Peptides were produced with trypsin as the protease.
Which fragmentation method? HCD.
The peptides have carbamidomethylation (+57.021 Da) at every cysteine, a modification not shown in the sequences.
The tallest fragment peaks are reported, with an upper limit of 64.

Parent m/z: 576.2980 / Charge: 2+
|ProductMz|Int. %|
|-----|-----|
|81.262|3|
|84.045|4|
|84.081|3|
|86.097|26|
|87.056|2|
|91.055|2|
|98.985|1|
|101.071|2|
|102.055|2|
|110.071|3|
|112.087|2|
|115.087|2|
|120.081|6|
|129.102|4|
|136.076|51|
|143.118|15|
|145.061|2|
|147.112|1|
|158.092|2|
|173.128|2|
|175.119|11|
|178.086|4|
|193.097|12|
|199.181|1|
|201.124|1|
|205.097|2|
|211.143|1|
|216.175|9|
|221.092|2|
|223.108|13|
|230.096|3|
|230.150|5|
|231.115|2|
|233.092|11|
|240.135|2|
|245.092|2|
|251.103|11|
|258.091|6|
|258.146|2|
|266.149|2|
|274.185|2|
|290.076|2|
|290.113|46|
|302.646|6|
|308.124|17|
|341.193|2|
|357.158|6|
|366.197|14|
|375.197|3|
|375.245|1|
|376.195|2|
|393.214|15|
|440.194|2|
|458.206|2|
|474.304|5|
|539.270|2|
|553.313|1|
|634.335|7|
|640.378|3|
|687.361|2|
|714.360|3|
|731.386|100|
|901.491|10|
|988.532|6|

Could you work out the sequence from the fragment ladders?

Precursor: m/z 576.2980; charge: 2+; neutral mass: 1150.581 Da.

y ladder from the C-terminus, baseline water + proton = 19.018:
y1 175.119: +156.101 = R
y2 274.185: +99.066 = V
y4 474.304: +200.119 = perhaps L/I + S, or T + V (order unknown)
y5 634.335: +160.031 = C(+57.02)
y6 731.386: +97.051 = P
y8 901.491: +170.105 = perhaps A + V, or G + L/I (order unknown)
y9 988.532: +87.041 = S
Delta (MH+ - last y): 163.06 = Y

b ladder, starting at 1.007 for a proton, read from the N-terminus:
b2 251.103: +250.096 = perhaps S + Y (order unknown)
b3 308.124: +57.021 = G

Across the two ladders, b 308.124 to the complement of y 731.386: 113.09 = L/I

That gives YSGLPC[200.119 Da]VR; these steps do not settle the rest. Leu and Ile weigh the same, so both are written L.

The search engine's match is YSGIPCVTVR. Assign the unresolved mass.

- VT: calculated 200.116, observed 200.119
Whole peptide: calculated 1150.580 Da, measured 1150.581.

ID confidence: almost certain, 99%
Matched peaks:
175.119 → y1
274.185 → y2
474.304 → y4
634.335 → y5
731.386 → y6
366.197 → y6++
901.491 → y8
988.532 → y9
251.103 → b2
308.124 → b3
158.092 → y1-NH3
714.360 → y6-NH3
233.092 → b2-H2O
290.113 → b3-H2O
223.108 → a2
145.061 → internal-SG
173.128 → internal-VT-CO
201.124 → internal-VT
211.143 → internal-IP
230.096 → internal-PC-CO
240.135 → internal-SGI-H2O
258.091 → internal-PC
258.146 → internal-SGI
357.158 → internal-PCV
458.206 → internal-PCVT
86.097 → Imm-L/I
112.087 → Imm-R-NH3
136.076 → Imm-Y